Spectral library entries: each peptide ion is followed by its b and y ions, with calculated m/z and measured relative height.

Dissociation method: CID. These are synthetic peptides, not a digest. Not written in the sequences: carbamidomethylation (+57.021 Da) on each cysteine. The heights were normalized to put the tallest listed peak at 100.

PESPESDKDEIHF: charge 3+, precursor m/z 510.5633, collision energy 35
166.086	3 [y1]
227.103	15 [b2]
303.145	8 [y2]
314.135	11 [b3]
394.701	13 [y6²⁺]
411.187	1 [b4]
416.229	12 [y3]
452.214	2 [y7²⁺]
493.209	13 [b9²⁺]
495.730	17 [y8²⁺]
540.230	12 [b5]
545.272	3 [y4]
557.730	15 [b10²⁺]
560.251	3 [y9²⁺]
608.778	22 [y10²⁺]
614.272	12 [b11²⁺]
627.262	3 [b6]
652.294	100 [y11²⁺]
660.299	12 [y5]
682.802	18 [b12²⁺]
716.815	32 [y12²⁺]
742.289	12 [b7]
788.394	2 [y6]
870.384	2 [b8]
903.421	1 [y7]
985.411	1 [b9]
990.453	2 [y8]
1114.453	1 [b10]
1119.495	1 [y9]
1216.548	1 [y10]
1227.538	1 [b11]

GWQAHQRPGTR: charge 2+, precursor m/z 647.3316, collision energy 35
244.108	7 [b2]
276.167	4 [y2]
290.635	8 [b5²⁺]
333.188	11 [y3]
372.167	34 [b3]
426.233	14 [y7²⁺]
430.241	100 [y4]
432.715	1 [b7²⁺]
481.241	17 [b8²⁺]
525.781	40 [y9²⁺]
560.276	25 [b10²⁺]
580.263	39 [b5]
586.342	46 [y5]
618.821	7 [y10²⁺]
708.321	30 [b6]
714.401	19 [y6]
864.422	48 [b7]
922.497	24 [y8]
961.475	4 [b8]
1050.555	15 [y9]
1119.544	9 [b10]

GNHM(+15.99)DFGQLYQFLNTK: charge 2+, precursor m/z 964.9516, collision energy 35
309.131	7 [b3]
362.203	27 [y3]
452.174	1 [b8²⁺]
456.166	11 [b4]
475.287	27 [y4]
571.193	22 [b5]
590.248	1 [b10²⁺]
606.325	2 [y10²⁺]
622.356	61 [y5]
654.277	19 [b11²⁺]
679.859	1 [y11²⁺]
718.261	31 [b6]
727.812	3 [b12²⁺]
737.372	3 [y12²⁺]
750.414	51 [y6]
775.283	15 [b7]
784.354	2 [b13²⁺]
810.890	8 [y13²⁺]
841.375	7 [b14²⁺]
879.419	100 [y14²⁺]
891.899	8 [b15²⁺]
903.341	31 [b8]
913.478	83 [y7]
936.441	9 [y15²⁺]
1016.425	43 [b9]
1026.562	60 [y8]
1154.620	20 [y9]
1179.489	46 [b10]
1211.642	90 [y10]
1307.547	38 [b11]
1358.710	64 [y11]
1454.616	22 [b12]
1473.737	55 [y12]
1567.700	29 [b13]
1620.773	33 [y13]
1681.743	9 [b14]
1757.832	1 [y14]
1782.790	2 [b15]

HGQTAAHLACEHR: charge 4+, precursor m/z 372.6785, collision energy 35
156.593	20 [y2²⁺]
162.077	1 [b3²⁺]
175.119	21 [y1]
195.088	23 [b2]
212.601	9 [b4²⁺]
221.114	2 [y3²⁺]
224.768	8 [y5³⁺]
235.114	3 [b7³⁺]
248.119	6 [b5²⁺]
283.638	4 [b6²⁺]
296.488	6 [b9³⁺]
301.129	23 [y4²⁺]
308.149	77 [y7³⁺]
312.178	51 [y2]
323.146	9 [b3]
331.828	32 [y8³⁺]
336.648	37 [y5²⁺]
352.167	72 [b7²⁺]
389.189	2 [y10³⁺]
392.845	49 [b11³⁺]
393.190	49 [y6²⁺]
408.709	18 [b8²⁺]
424.194	38 [b4]
431.875	3 [y11³⁺]
438.532	11 [b12³⁺]
441.220	23 [y3]
444.228	46 [b9²⁺]
450.883	7 [y12³⁺]
461.719	92 [y7²⁺]
495.231	38 [b5]
497.238	100 [y8²⁺]
524.243	24 [b10²⁺]
532.756	35 [y9²⁺]
566.268	47 [b6]
583.280	44 [y10²⁺]
588.764	15 [b11²⁺]
601.251	20 [y4]
647.309	1 [y11²⁺]
672.288	29 [y5]
675.820	1 [y12²⁺]
703.327	2 [b7]
785.372	12 [y6]
816.411	1 [b8]
887.448	1 [b9]

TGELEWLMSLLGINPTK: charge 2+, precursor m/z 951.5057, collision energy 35
288.119	1 [b3]
345.213	1 [y3]
401.203	2 [b4]
428.269	1 [y8²⁺]
459.256	1 [y4]
530.246	2 [b5]
537.305	1 [y10²⁺]
572.340	2 [y5]
629.362	1 [y6]
716.325	3 [b6]
742.446	15 [y7]
751.408	2 [y13²⁺]
829.409	3 [b7]
855.530	35 [y8]
872.471	2 [y15²⁺]
900.982	1 [y16²⁺]
942.562	37 [y9]
960.450	1 [b8]
1047.482	100 [b9]
1073.602	1 [y10]
1160.566	37 [b10]
1186.686	1 [y11]
1273.650	1 [b11]
1330.671	2 [b12]
1372.766	1 [y12]
1443.755	1 [b13]
1501.808	1 [y13]
1557.798	1 [b14]
1614.892	1 [y14]
1654.851	1 [b15]
1755.899	6 [b16]

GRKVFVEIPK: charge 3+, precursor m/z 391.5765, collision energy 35
122.586	1 [y2²⁺]
147.113	22 [y1]
171.616	1 [b3²⁺]
179.128	1 [y3²⁺]
214.130	7 [b2]
221.150	15 [b4²⁺]
244.166	69 [y2]
293.184	12 [y5²⁺]
294.684	27 [b5²⁺]
342.225	37 [b3]
344.219	60 [b6²⁺]
357.250	37 [y3]
366.718	19 [y6²⁺]
408.740	27 [b7²⁺]
416.252	4 [y7²⁺]
441.293	40 [b4]
465.282	100 [b8²⁺]
480.300	3 [y8²⁺]
486.292	84 [y4]
513.808	89 [b9²⁺]
585.361	58 [y5]
588.362	22 [b5]
687.430	8 [b6]
732.429	13 [y6]
816.473	7 [b7]
831.497	1 [y7]
929.557	6 [b8]
959.592	1 [y8]

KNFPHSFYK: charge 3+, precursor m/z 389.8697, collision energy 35
122.076	1 [b2²⁺]
147.113	9 [y1]
195.610	1 [b3²⁺]
229.126	1 [y3²⁺]
243.145	2 [b2]
244.137	1 [b4²⁺]
272.642	3 [y4²⁺]
310.176	6 [y2]
312.666	51 [b5²⁺]
341.171	16 [y5²⁺]
356.182	12 [b6²⁺]
390.214	1 [b3]
429.716	11 [b7²⁺]
457.245	12 [y3]
463.232	34 [y7²⁺]
487.266	7 [b4]
511.248	75 [b8²⁺]
520.253	74 [y8²⁺]
544.277	100 [y4]
624.325	2 [b5]
681.336	5 [y5]
711.357	1 [b6]
778.388	29 [y6]
858.426	2 [b7]

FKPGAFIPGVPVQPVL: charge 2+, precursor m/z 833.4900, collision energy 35
231.170	1 [y2]
276.171	5 [b2]
328.223	27 [y3]
373.223	2 [b3]
430.245	1 [b4]
456.282	5 [y4]
458.258	2 [b9²⁺]
501.282	1 [b5]
507.792	1 [b10²⁺]
555.350	1 [y5]
556.319	1 [b11²⁺]
605.853	1 [b12²⁺]
648.350	4 [b6]
652.403	65 [y6]
669.882	8 [b13²⁺]
718.408	2 [b14²⁺]
751.471	1 [y7]
761.434	75 [b7]
767.943	34 [b15²⁺]
808.493	1 [y8]
858.487	3 [b8]
905.545	81 [y9]
915.509	2 [b9]
1014.577	100 [b10]
1018.630	5 [y10]
1111.630	1 [b11]
1165.698	1 [y11]
1210.698	19 [b12]
1236.735	1 [y12]
1293.757	1 [y13]
1338.757	99 [b13]
1390.809	28 [y14]
1435.810	1 [b14]
1534.878	1 [b15]

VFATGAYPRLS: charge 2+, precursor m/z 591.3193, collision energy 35
219.134	21 [y2]
247.144	29 [b2]
318.179	16 [y5²⁺]
318.181	16 [b3]
375.235	5 [y3]
382.208	1 [y7²⁺]
419.229	19 [b4]
432.732	3 [y8²⁺]
468.251	12 [y9²⁺]
472.288	100 [y4]
476.250	9 [b5]
482.256	4 [b9²⁺]
538.798	22 [b10²⁺]
541.785	4 [y10²⁺]
547.287	22 [b6]
635.351	60 [y5]
706.388	27 [y6]
710.351	33 [b7]
763.410	64 [y7]
807.404	2 [b8]
864.457	45 [y8]
935.495	49 [y9]
963.505	3 [b9]
1076.589	1 [b10]
1082.563	1 [y10]

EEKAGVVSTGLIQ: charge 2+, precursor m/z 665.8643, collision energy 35
259.092	2 [b2]
260.160	25 [y2]
357.195	1 [b7²⁺]
373.245	2 [y3]
387.187	3 [b3]
430.266	10 [y4]
451.235	1 [b9²⁺]
458.225	7 [b4]
479.746	1 [b10²⁺]
515.246	3 [b5]
531.314	18 [y5]
536.288	13 [b11²⁺]
536.822	13 [y11²⁺]
592.830	17 [b12²⁺]
601.343	4 [y12²⁺]
614.314	23 [b6]
618.346	100 [y6]
713.383	32 [b7]
717.414	53 [y7]
800.415	9 [b8]
816.483	4 [y8]
873.504	8 [y9]
901.463	8 [b9]
944.541	16 [y10]
958.484	4 [b10]
1071.568	32 [b11]
1072.636	23 [y11]
1184.652	70 [b12]

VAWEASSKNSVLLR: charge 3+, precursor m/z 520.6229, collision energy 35
171.113	7 [b2]
175.119	1 [y1]
201.147	1 [y3²⁺]
250.681	1 [y4²⁺]
288.203	4 [y2]
294.197	1 [y5²⁺]
351.219	1 [y6²⁺]
357.192	4 [b3]
401.287	27 [y3]
415.266	1 [y7²⁺]
430.219	7 [b8²⁺]
486.235	6 [b4]
487.241	6 [b9²⁺]
500.355	12 [y4]
502.298	12 [y9²⁺]
530.757	9 [b10²⁺]
537.817	13 [y10²⁺]
557.272	5 [b5]
580.291	13 [b11²⁺]
587.388	7 [y5]
602.338	17 [y11²⁺]
636.833	3 [b12²⁺]
644.304	4 [b6]
693.375	2 [b13²⁺]
695.378	100 [y12²⁺]
701.430	12 [y6]
730.896	18 [y13²⁺]
731.336	18 [b7]
829.525	1 [y7]
859.431	3 [b8]
916.557	1 [y8]
973.474	1 [b9]
1060.506	1 [b10]
1074.627	1 [y10]
1159.574	1 [b11]
1272.658	1 [b12]

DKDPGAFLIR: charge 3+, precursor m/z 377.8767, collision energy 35
144.605	1 [y2²⁺]
175.119	10 [y1]
180.082	1 [b3²⁺]
201.147	16 [y3²⁺]
228.608	1 [b4²⁺]
244.129	2 [b2]
257.119	6 [b5²⁺]
274.681	98 [y4²⁺]
288.203	73 [y2]
292.637	39 [b6²⁺]
310.200	20 [y5²⁺]
338.711	3 [y6²⁺]
359.156	47 [b3]
366.172	95 [b7²⁺]
387.237	11 [y7²⁺]
401.287	100 [y3]
422.714	94 [b8²⁺]
444.751	4 [y8²⁺]
456.209	2 [b4]
479.256	8 [b9²⁺]
508.798	3 [y9²⁺]
513.230	31 [b5]
548.355	53 [y4]
584.267	81 [b6]
619.393	4 [y5]
676.414	1 [y6]
731.336	17 [b7]
773.467	1 [y7]
844.420	1 [b8]

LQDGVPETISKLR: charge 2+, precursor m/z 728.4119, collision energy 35
242.150	2 [b2]
288.203	1 [y2]
357.177	4 [b3]
359.235	1 [y6²⁺]
414.198	1 [b4]
416.298	1 [y3]
472.282	7 [y8²⁺]
503.330	4 [y4]
513.267	6 [b5]
550.327	10 [y10²⁺]
607.841	7 [y11²⁺]
610.320	1 [b6]
616.414	1 [y5]
641.356	1 [b12²⁺]
671.870	3 [y12²⁺]
717.462	3 [y6]
739.362	1 [b7]
840.410	1 [b8]
846.504	1 [y7]
943.557	100 [y8]
953.494	1 [b9]
1040.526	1 [b10]
1042.625	1 [y9]
1099.647	5 [y10]
1168.621	1 [b11]
1214.674	8 [y11]
1281.705	1 [b12]
1342.733	1 [y12]